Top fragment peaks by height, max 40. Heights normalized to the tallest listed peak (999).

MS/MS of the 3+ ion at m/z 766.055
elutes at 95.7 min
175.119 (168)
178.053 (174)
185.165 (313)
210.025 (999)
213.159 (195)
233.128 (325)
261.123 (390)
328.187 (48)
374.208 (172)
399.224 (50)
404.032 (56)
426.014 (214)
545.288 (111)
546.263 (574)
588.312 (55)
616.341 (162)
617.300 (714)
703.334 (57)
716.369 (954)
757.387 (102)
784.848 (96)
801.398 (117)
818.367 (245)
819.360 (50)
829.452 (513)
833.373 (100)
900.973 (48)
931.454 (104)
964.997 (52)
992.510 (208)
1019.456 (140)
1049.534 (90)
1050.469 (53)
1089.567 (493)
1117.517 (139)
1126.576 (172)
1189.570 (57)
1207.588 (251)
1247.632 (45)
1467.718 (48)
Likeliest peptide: IVDDEKTFTSAPYIVAGNAER 99%
Molecular formula: C101H158N26O35 | Bond coverage: 11 of 20 | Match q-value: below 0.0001 | From protein: LysM domain-containing protein (PA0020, Q9I7A7) | Protein's organism: Pseudomonas aeruginosa | Precursor neutral mass: 2295.143 Da
Annotation:
ion	m/z
y_1	175.119
a_2	185.165
b_2	213.159
internal PY-CO	233.128
internal PY	261.123
b_3	328.187
internal PYI	374.208
y_10++	545.288
y_5	546.263
y_6	617.300
y_7	716.369
b_7	801.398
y_8	829.452
y_9	992.510
y_10	1089.567
b_11-H2O	1189.570
b_11	1207.588
y_12	1247.632

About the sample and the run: The origin of the sample is Pseudomonas aeruginosa PAO1. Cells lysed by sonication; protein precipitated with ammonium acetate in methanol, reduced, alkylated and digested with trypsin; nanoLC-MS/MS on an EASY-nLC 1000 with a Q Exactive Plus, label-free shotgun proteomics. Sample details: strain: PAO1; material: cell lysate; medium: iron-starvation medium. Digestion of the proteins employed trypsin.